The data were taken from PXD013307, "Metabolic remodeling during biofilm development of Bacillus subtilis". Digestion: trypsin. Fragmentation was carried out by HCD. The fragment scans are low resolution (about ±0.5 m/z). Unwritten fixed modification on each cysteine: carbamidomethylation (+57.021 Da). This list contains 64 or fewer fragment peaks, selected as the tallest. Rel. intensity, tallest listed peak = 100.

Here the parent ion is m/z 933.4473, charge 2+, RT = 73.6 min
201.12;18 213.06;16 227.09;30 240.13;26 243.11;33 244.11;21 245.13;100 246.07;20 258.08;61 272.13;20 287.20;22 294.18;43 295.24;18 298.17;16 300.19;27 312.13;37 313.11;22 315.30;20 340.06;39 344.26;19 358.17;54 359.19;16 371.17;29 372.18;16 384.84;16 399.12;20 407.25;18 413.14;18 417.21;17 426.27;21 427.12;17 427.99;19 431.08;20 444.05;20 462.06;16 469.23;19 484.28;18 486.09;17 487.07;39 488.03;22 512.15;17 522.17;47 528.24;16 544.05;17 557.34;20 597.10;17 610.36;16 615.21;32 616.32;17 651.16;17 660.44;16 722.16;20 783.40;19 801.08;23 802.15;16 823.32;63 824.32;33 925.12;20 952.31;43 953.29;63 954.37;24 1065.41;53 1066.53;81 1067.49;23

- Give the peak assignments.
  b2-H2O+ (227.09) | b2+ (245.13) | y2+ (294.18) | b3-H2O+ (340.06) | b3+ (358.17) | b3+ isotope (359.19) | y3+ (407.25) | b4-H2O+ (469.23) | b4+ (487.07) | y4+ (522.17) | b5-H2O+ (597.10) | b5+ (615.21) | b5+ isotope (616.32) | y5+ (651.16) | y6+ (722.16) | b6+ (801.08) | y7+ (823.32) | y7+ isotope (824.32) | y8+ (952.31) | y9+ (1065.41)

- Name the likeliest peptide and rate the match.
  EDIEQWIETAEDIFK (99%)

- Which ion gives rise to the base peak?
  The signal at m/z 245.13 corresponds to b2+, namely the first 2 residues (ED), charge 1+.

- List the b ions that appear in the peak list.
  b2, b3, b4, b5 and b6.

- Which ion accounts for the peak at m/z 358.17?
  That's b3+ at m/z 358.17, in other words the first 3 residues (EDI), charge 1+.